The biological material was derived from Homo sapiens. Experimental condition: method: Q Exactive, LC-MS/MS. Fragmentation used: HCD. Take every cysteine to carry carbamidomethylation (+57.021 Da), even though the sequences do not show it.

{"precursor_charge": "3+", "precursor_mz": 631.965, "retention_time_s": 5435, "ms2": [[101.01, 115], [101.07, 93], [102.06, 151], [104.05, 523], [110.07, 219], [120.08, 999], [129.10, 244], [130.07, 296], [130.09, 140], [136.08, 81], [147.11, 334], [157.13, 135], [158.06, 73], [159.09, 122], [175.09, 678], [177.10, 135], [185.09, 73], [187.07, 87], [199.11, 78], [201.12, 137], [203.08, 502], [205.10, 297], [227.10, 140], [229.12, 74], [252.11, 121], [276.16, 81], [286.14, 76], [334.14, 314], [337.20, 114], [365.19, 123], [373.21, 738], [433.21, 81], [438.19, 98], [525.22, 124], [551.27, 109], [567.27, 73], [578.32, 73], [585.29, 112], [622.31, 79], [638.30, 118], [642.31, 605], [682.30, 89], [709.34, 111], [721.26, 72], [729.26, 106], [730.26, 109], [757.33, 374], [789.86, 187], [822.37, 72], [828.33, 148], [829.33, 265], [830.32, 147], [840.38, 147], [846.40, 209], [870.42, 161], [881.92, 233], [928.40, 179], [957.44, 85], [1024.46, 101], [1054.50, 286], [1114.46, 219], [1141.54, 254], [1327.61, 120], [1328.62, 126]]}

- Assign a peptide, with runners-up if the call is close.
  MAIGGHWSPSLDGPDPEK, 0.99

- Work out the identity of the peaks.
  102.06 [imm(E)], 104.05 [imm(M)], 110.07 [imm(H)], 129.10 [y1-H2O], 130.07 [y2-NH3²⁺], 130.09 [y1-NH3], 147.11 [y1], 159.09 [imm(W)], 175.09 [a2], 185.09 [int(SP)], 199.11 [int(PE-CO)], 201.12 [int(SL)], 203.08 [b2], 227.10 [int(PE)], 229.12 [int(LD)], 252.11 [int(GGH)], 276.16 [y2], 286.14 [int(LDG)], 365.19 [int(IGGH)], 373.21 [y3], 438.19 [int(GGHW)], 567.27 [b6], 585.29 [y5], 642.31 [y6], 757.33 [y7], 789.86 [y15²⁺], 822.37 [b8-H2O], 840.38 [b8], 846.40 [y16²⁺], 870.42 [y8], 881.92 [y17²⁺], 957.44 [y9], 1024.46 [b10], 1054.50 [y10], 1141.54 [y11], 1327.61 [y12]

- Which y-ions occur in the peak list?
  y1, y2, y3, y5, y6, y7, y8, y9, y10, y11, y12, y15, y16 and y17.